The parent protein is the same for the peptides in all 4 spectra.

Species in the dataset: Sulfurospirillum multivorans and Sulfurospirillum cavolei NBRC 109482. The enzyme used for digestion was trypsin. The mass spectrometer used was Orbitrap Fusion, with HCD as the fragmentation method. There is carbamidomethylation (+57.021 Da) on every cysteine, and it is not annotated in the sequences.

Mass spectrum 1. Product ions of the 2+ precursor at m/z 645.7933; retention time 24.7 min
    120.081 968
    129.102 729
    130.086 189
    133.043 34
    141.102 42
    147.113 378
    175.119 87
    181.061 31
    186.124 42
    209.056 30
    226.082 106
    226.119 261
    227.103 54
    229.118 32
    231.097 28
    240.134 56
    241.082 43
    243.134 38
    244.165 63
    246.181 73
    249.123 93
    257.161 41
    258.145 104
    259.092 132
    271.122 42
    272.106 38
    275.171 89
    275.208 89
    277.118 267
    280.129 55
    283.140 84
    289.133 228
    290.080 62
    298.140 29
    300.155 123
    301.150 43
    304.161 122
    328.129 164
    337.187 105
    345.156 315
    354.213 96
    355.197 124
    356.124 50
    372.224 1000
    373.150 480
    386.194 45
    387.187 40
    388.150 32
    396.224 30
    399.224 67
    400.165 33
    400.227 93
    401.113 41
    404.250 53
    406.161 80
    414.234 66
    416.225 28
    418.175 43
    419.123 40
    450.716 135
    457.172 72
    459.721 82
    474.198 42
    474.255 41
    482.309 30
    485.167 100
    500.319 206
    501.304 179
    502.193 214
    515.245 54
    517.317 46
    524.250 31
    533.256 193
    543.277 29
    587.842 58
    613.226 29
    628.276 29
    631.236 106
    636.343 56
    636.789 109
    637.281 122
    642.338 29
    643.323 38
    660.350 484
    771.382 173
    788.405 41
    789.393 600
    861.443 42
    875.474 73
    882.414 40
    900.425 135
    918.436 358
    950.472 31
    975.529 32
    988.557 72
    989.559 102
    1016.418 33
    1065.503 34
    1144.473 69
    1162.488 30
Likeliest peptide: (pyro)-QNFEECKPQK, probability 99%
Assigned peaks: y3 at 372.22 | immonium F at 120.08 | y1-H2O at 129.10 | y6 at 789.39 | y5 at 660.35 | b3 at 373.15 | y1 at 147.11 | y7 at 918.44 | a3 at 345.16 | int FE at 277.12 | int PQ at 226.12 | int CK at 289.13 | b4 at 502.19 | y4 at 500.32 | y8²⁺ at 533.26 | y1-NH3 at 130.09 | y6-H2O at 771.38 | y7-H2O at 900.43 | y7-H2O²⁺ at 450.72 | int EE at 259.09 | y3-NH3 at 355.20 | parent-NH3²⁺ at 637.28 | parent-H2O²⁺ at 636.79 | b2 at 226.08 | b5 at 631.24 | y2-NH3 at 258.15 | b4-NH3 at 485.17 | y3-H2O at 354.21 | int FE-CO at 249.12 | y2 at 275.17 | y7²⁺ at 459.72 | int FEE at 406.16 | b9 at 1144.47 | int EC at 290.08 | b3-NH3 at 356.12 | y6-H2O²⁺ at 386.19 | int EE-H2O at 241.08 | int ECK at 418.18 | a4 at 474.20 | int EEC-H2O at 401.11 | y2-H2O at 257.16 | int EEC at 419.12 | y5-NH3 at 643.32 | immonium C(cam) at 133.04 | y8 at 1065.50 | b8 at 1016.42 | int ECK-H2O at 400.17 | int FEE-H2O at 388.15 | y8-H2O²⁺ at 524.25 | y4-H2O at 482.31 | b2-NH3 at 209.06 | b5-H2O at 613.23 | int EE-CO at 231.10

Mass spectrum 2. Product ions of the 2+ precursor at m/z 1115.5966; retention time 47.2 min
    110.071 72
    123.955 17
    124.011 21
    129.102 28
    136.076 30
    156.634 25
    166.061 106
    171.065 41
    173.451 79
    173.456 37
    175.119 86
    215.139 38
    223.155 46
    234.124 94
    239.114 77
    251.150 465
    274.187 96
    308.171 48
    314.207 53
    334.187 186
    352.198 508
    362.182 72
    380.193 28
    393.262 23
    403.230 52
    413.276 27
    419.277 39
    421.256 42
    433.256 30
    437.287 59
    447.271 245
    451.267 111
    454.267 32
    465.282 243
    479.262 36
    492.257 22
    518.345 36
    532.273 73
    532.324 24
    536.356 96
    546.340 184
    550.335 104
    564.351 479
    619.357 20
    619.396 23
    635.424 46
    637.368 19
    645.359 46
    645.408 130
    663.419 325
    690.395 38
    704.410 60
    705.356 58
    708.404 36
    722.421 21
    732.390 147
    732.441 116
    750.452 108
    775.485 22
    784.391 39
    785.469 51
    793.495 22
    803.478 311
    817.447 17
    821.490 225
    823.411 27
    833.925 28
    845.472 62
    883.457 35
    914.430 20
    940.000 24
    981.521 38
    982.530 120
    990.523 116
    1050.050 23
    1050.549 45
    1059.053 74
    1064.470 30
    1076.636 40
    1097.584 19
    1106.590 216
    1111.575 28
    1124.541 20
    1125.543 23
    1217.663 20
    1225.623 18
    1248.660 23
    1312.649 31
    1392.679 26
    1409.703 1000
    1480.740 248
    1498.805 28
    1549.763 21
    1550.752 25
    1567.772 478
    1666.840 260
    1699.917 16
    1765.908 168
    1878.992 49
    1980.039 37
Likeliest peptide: IHTIVVSAPSNEHLSIEEVR, probability 99%
Assigned peaks: y12 at 1409.70 | b3 at 352.20 | b5 at 564.35 | y14 at 1567.77 | b2 at 251.15 | b6 at 663.42 | b8-H2O at 803.48 | y15 at 1666.84 | y13 at 1480.74 | b4-H2O at 447.27 | b4 at 465.28 | b8 at 821.49 | parent-H2O²⁺ at 1106.59 | b3-H2O at 334.19 | b5-H2O at 546.34 | y16 at 1765.91 | y6 at 732.39 | b6-H2O at 645.41 | y8 at 982.53 | b7-H2O at 732.44 | y18²⁺ at 990.52 | int HTIV at 451.27 | b7 at 750.45 | y2 at 274.19 | a5 at 536.36 | y1 at 175.12 | int HT at 239.11 | y19²⁺ at 1059.05 | y4 at 532.27 | int EHL-H2O at 362.18 | immonium H at 110.07 | y7 at 845.47 | a4 at 437.29 | y12²⁺ at 705.36 | int TIV at 314.21 | y3 at 403.23 | y17 at 1878.99 | a6 at 635.42 | y5 at 645.36 | a2 at 223.16 | y19-NH3²⁺ at 1050.55 | y14²⁺ at 784.39 | y18-H2O²⁺ at 981.52 | int TI at 215.14 | y18 at 1980.04 | y16²⁺ at 883.46 | y11 at 1312.65 | int EHL at 380.19 | b14 at 1498.81 | y15²⁺ at 833.93 | y9 at 1111.58 | int TIVV at 413.28 | y12-NH3 at 1392.68 | y14-NH3 at 1550.75 | y17²⁺ at 940.00 | b12 at 1248.66 | y19-H2O²⁺ at 1050.05 | a8 at 793.50 | y14-H2O at 1549.76 | y10 at 1225.62

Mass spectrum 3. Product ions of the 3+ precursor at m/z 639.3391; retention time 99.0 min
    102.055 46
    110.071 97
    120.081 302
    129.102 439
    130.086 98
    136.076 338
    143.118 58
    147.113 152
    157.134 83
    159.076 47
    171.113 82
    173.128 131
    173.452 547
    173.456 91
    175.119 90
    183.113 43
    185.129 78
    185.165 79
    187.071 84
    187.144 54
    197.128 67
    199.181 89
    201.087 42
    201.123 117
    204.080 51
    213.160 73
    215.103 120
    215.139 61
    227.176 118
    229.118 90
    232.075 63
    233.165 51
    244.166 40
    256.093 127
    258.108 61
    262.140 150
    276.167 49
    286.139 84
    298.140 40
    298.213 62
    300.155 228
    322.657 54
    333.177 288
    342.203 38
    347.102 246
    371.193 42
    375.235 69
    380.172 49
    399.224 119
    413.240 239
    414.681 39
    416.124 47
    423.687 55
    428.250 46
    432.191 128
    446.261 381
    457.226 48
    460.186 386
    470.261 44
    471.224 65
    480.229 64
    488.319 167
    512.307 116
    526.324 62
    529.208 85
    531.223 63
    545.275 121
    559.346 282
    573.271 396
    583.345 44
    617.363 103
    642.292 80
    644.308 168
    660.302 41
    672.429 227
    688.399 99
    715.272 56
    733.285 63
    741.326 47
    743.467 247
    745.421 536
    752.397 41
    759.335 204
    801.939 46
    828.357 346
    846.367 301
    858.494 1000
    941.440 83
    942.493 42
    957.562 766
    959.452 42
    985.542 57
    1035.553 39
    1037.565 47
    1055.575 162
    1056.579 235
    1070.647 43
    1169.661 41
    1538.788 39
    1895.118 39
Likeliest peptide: CADIIADSIVDALIIADK, probability 99%
Assigned peaks: y8 at 858.49 | y9 at 957.56 | y1-H2O at 129.10 | b5 at 573.27 | b4 at 460.19 | y4 at 446.26 | b8-H2O at 828.36 | b8 at 846.37 | y3 at 333.18 | y5 at 559.35 | y7 at 743.47 | b3 at 347.10 | int ADII at 413.24 | int ADI at 300.16 | y6 at 672.43 | b7 at 759.34 | b6 at 644.31 | y1 at 147.11 | y2 at 262.14 | int SI-CO at 173.13 | a4 at 432.19 | a5 at 545.28 | int VD at 215.10 | int IVDA at 399.22 | int II at 227.18 | int SI at 201.12 | y1-NH3 at 130.09 | int DI at 229.12 | int II-CO at 199.18 | int VDA at 286.14 | int AD at 187.07 | b9-H2O at 941.44 | int IA-CO at 157.13 | int IV-CO at 185.17 | int IA at 185.13 | int IV at 213.16 | b2 at 232.08 | int IIA at 298.21 | a2 at 204.08 | int AD-CO at 159.08 | b7-H2O at 741.33 | y4-H2O at 428.25 | int SI-H2O at 183.11 | y10 at 1070.65 | b9 at 959.45 | int DII at 342.20

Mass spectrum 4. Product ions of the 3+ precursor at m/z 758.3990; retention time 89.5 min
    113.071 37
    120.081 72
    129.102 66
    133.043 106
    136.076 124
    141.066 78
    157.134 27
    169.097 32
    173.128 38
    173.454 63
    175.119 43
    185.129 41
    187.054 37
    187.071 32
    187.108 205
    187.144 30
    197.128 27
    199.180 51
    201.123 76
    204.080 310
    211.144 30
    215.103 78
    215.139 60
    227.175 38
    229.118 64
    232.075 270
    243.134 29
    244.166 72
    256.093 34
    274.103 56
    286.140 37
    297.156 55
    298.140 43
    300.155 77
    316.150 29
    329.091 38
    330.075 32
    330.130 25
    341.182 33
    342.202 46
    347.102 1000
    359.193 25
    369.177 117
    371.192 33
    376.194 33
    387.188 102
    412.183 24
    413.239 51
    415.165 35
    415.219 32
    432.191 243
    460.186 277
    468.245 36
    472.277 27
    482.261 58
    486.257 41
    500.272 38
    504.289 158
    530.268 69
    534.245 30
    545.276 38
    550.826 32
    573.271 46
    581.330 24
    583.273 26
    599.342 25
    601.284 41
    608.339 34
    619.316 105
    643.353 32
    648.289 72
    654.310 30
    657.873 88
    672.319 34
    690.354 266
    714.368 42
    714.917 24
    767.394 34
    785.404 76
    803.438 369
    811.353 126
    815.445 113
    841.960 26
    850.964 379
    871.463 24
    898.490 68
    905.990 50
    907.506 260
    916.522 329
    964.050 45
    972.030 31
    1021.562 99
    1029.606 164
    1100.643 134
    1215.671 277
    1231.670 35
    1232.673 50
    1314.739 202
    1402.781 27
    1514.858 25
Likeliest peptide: CADIIADSIVDALIIADKNSR, probability 99%
Assigned peaks: b3 at 347.10 | y16²⁺ at 850.96 | y7 at 803.44 | y8 at 916.52 | a2 at 204.08 | y11 at 1215.67 | b4 at 460.19 | b2 at 232.08 | y6 at 690.35 | y17²⁺ at 907.51 | a4 at 432.19 | int VD-CO at 187.11 | y12 at 1314.74 | y9 at 1029.61 | y4 at 504.29 | y10 at 1100.64 | y15²⁺ at 815.45 | a1 at 133.04 | y5 at 619.32 | int IADS at 387.19 | y19²⁺ at 1021.56 | y12²⁺ at 657.87 | int VD at 215.10 | int ADI at 300.16 | int SI at 201.12 | int DI at 229.12 | int ADS at 274.10 | int ADII at 413.24 | int II-CO at 199.18 | int DII at 342.20 | b5 at 573.27 | y18²⁺ at 964.05 | y1 at 175.12 | int DSI-H2O at 298.14 | int IA at 185.13 | a5 at 545.28 | b3-H2O at 329.09 | int II at 227.18 | int SI-CO at 173.13 | int VDA at 286.14 | int ADS-H2O at 256.09 | y11²⁺ at 608.34 | y3 at 376.19 | int AD at 187.07 | int DSIV at 415.22 | y10²⁺ at 550.83 | int DSI at 316.15 | int IA-CO at 157.13 | y16-H2O²⁺ at 841.96 | y14 at 1514.86

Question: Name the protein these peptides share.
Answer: Methionine adenosyltransferase (metK, A0AA86E0B5, Sulfurospirillum multivorans).

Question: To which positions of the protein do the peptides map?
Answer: CADIIADSIVDALIIADK (22-39), CADIIADSIVDALIIADKNSR (22-42), QNFEECKPQK (186-195), IHTIVVSAPSNEHLSIEEVR (196-215).

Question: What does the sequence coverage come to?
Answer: They cover 13% of the protein, 51 of its 404 residues.